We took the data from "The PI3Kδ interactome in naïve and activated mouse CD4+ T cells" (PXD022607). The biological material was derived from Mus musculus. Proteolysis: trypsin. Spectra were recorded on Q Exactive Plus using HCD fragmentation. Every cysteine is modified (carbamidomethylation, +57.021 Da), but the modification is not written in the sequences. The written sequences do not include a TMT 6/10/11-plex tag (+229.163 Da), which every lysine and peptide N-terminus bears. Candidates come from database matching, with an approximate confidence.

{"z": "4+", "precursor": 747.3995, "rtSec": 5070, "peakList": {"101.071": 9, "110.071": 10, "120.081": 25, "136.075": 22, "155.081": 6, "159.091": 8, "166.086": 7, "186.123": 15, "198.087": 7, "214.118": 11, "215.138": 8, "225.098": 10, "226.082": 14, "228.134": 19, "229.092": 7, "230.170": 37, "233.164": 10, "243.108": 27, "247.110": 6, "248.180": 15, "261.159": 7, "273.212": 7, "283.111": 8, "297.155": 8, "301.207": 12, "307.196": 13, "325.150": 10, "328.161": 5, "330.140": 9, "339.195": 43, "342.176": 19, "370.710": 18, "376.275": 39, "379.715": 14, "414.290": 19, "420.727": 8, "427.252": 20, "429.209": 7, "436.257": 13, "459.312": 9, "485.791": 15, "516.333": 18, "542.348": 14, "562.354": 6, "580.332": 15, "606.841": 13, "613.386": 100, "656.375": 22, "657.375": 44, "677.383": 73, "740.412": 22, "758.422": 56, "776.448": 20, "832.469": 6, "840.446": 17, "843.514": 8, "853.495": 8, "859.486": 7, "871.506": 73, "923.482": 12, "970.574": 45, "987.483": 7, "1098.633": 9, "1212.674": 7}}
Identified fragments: 101.071: immonium Q, 120.081: immonium F, 136.075: immonium Y, 155.081: internal PG, 186.123: internal NV-CO, 214.118: internal NV, 215.138: internal TL, 228.134: internal VQ, 229.092: internal GGN, 230.170: cleaved tag, 233.164: internal FL-CO, 243.108: internal QN, 247.110: internal VM[Oxidation], 261.159: internal FL, 273.212: a1, 301.207: b1, 307.196: y4-CH4SO^2, 328.161: internal GGNV, 330.140: internal TGGN, 339.195: y4^2, 342.176: internal VQN, 376.275: y1, 414.290: b2, 420.727: y5^2, 459.312: y2-CH4SO, 516.333: y3-CH4SO, 542.348: b3, 580.332: y3, 613.386: y4-CH4SO, 657.375: b4, 677.383: y4, 740.412: b5-H2O, 758.422: b5, 776.448: y5-CH4SO, 840.446: y5, 843.514: a6, 853.495: b6-H2O, 871.506: b6, 923.482: y6-CH4SO, 970.574: b7, 987.483: y6, 1098.633: b8, 1212.674: b9
Rank 1: AIQDTLVQNVFLTGGNVM[Oxidation]YPGM[Oxidation]K
Estimated confidence: near certain, 99%
Modified residues: oxidation on M18 and oxidation on M22; Error: -0.7 ppm; Intensity explained: 80%; Bonds covered: 14 of 22; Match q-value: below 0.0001; Source protein: Actin-related protein 5 (Actr5, Q80US4); Location: 483-505; Taxon: Mus musculus; Measured neutral mass: 2985.569 Da; Residues whose order the peaks leave open: V10-V17, G21-M22